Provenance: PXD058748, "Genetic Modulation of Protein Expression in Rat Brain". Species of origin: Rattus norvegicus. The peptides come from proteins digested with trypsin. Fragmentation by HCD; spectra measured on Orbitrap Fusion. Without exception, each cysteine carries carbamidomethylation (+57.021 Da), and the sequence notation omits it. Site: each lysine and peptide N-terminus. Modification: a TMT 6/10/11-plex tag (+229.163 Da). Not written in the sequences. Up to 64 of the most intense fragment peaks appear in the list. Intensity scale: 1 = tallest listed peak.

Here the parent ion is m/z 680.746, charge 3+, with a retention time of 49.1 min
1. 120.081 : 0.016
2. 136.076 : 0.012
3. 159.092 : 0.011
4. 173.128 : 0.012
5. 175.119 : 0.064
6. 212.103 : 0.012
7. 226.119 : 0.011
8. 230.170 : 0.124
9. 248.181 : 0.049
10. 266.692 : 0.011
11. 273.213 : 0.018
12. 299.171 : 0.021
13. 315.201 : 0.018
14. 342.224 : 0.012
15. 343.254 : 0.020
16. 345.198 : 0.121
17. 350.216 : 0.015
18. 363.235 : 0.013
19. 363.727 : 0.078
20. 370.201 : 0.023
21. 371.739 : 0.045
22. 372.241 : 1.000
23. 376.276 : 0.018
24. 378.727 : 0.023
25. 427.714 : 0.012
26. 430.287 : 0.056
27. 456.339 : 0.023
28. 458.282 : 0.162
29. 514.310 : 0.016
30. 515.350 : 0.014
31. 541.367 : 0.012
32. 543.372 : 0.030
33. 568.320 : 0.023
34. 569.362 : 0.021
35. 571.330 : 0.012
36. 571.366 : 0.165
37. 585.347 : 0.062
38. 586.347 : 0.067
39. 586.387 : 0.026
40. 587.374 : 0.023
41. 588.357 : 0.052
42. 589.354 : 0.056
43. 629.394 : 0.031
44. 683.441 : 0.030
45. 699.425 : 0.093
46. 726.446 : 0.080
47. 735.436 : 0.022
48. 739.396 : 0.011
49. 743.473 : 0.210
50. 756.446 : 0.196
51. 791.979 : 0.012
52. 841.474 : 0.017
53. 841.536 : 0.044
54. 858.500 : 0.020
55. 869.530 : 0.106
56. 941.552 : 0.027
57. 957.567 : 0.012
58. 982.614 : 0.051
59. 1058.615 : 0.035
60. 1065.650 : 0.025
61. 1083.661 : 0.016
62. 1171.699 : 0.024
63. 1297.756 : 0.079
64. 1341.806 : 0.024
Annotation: y1 175.119, y2²⁺ 266.692, y4 743.473, y4²⁺ 372.241, y5 858.500, y6 957.567, y7 1058.615, y8 1171.699, y10 1341.806, y11²⁺ 735.436, y12²⁺ 791.979, b1 345.198, b2 458.282, b3 571.366, b4 699.425, b5 756.446, b6 869.530, b7 982.614, b8 1083.661, b10 1297.756, y2-NH3 515.350, y3-NH3 629.394, y3-NH3²⁺ 315.201, y4-NH3 726.446, y4-NH3²⁺ 363.727, y5-NH3 841.474, b8-H2O 1065.650, a2 430.287, a3 543.372, a6 841.536, int(PN) 212.103, int(IQG) 299.171, int(PNK) 569.362, intact tag 230.170
Possible sequences:
1. DLIQGLLTVDPNKR	99%
PTMs: only the fixed ones | Theoretical neutral mass: 2039.2145 Da | Intensity explained: 80% | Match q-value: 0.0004 | From protein: Ribosomal protein S6 kinase (Rps6ka5, D3ZY17) | Species: Rattus norvegicus | Order taken from the database: P11-N12